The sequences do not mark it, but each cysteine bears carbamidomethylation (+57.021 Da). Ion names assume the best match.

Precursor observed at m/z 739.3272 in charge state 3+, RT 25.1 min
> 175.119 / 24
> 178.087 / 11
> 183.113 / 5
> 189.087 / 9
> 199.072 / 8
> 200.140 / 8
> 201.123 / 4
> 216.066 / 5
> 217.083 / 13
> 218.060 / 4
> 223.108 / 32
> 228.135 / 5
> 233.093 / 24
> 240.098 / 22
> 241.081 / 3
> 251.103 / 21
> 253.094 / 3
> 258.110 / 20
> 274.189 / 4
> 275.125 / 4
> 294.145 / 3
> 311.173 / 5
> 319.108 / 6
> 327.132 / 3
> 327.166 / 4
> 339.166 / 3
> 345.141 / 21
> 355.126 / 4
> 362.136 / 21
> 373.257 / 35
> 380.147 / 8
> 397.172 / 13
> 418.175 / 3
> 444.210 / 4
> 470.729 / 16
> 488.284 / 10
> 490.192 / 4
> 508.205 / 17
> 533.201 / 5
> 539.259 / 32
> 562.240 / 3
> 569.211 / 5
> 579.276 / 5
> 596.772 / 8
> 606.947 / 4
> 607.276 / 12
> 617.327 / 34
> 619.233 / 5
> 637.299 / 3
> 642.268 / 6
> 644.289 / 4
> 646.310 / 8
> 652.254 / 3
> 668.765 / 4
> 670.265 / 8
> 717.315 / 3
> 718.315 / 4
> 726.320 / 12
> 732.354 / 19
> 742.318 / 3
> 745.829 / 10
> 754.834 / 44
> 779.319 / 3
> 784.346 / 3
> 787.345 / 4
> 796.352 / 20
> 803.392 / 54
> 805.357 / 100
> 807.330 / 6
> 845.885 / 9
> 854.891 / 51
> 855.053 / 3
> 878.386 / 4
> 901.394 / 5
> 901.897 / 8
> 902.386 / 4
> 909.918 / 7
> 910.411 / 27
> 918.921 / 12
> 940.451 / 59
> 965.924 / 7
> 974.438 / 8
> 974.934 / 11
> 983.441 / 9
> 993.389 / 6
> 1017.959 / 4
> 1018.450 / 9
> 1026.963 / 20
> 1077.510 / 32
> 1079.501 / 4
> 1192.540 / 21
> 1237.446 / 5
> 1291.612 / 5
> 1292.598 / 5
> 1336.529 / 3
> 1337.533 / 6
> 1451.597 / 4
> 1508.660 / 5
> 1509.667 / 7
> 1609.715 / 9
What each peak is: 805.357: y14^2 | 940.451: y8 | 803.392: y7 | 854.891: y15^2 | 754.834: y13^2 | 373.257: y3 | 617.327: y5 | 223.108: a2 | 539.259: y9^2 | 1077.510: y9 | 910.411: y16-NH3^2 | 233.093: b2-H2O | 175.119: y1 | 240.098: internal EQ-H2O | 362.136: b3-H2O | 251.103: b2 | 1192.540: y10 | 345.141: internal SEQ | 796.352: y14-H2O^2 | 1026.963: y18^2 | 258.110: internal EQ | 732.354: y6 | 508.205: b4 | 470.729: y8^2 | 217.083: internal SE | 726.320: y12^2 | 918.921: y16^2 | 607.276: b5 | 974.934: y17-NH3^2 | 745.829: y13-H2O^2 | 488.284: y4 | 845.885: y15-H2O^2 | 1609.715: y14 | 189.087: internal SE-CO | 983.441: y17^2 | 1018.450: y18-NH3^2 | 199.072: internal SE-H2O | 646.310: y11^2 | 596.772: y10^2 | 974.438: y17-H2O^2 | 200.140: internal QV-CO | 380.147: b3 | 909.918: y16-H2O^2 | 1509.667: y13 iso1 | 319.108: internal TGC | 579.276: a5 | 1508.660: y13 | 228.135: internal QV | 1291.612: y11 | 183.113: internal VT-H2O | 490.192: b4-H2O | 444.210: internal SEQV | 201.123: internal VT | 1017.959: y18-H2O^2 | 218.060: internal GC | 275.125: internal HH | 274.189: y2 | 327.132: internal SEQ-H2O | 253.094: internal DH | 717.315: y12-H2O^2 | 637.299: y11-H2O^2 | 418.175: internal VTGC
Candidates: {"YSEQVTGCVDHHADEDVVR": 0.99}
Precursor mass error: -0.1 ppm; Explained intensity: 85%; Bonds covered: 18 of 18; From protein: DHHA2 domain-containing protein (FUG_LOCUS89272, A0A4E9DNE1); Residues: 126-144; Taxon: Gibberella zeae; Observed mass: 2214.960 Da; Order taken from the database: none

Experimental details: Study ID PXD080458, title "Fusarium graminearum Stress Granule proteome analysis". The biological source of the sample is Fusarium graminearum. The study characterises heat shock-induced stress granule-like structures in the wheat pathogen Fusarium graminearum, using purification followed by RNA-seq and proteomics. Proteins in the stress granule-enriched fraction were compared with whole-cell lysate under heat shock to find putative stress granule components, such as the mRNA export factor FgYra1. The digestion used trypsin. The instrument used was Q Exactive.